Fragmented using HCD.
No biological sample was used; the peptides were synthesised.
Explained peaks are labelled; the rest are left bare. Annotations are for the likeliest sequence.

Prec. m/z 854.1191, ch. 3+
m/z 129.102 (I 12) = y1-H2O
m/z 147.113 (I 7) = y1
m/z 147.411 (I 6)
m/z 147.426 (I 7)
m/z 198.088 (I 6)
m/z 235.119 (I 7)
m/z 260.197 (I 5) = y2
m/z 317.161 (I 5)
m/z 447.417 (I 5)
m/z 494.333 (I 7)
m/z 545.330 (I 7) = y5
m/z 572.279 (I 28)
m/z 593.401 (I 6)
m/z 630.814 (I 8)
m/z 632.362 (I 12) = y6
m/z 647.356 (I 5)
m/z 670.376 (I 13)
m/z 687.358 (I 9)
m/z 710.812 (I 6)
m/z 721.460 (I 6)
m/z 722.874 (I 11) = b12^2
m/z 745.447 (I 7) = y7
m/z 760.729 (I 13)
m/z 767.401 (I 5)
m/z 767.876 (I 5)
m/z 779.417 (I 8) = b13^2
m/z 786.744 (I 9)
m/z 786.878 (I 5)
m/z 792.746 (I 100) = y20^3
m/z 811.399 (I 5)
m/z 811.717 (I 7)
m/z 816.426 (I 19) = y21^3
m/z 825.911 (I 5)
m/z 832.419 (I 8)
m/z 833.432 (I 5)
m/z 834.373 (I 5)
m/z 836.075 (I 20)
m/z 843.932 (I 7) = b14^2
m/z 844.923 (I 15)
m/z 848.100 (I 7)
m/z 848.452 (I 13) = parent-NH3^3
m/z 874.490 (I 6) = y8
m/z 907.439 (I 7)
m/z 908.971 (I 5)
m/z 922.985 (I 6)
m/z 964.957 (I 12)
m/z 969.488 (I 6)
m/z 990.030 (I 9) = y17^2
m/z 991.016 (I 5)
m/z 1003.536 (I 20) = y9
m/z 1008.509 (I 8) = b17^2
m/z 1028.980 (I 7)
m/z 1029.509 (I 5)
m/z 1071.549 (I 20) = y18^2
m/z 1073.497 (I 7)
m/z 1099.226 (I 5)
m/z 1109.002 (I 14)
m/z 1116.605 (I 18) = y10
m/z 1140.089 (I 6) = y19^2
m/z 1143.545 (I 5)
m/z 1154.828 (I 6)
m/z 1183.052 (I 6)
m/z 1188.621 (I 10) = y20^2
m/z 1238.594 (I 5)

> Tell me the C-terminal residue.
Lysine, written K.

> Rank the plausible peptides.
LAPHYFHSISYKIEEISPSTLK (99%)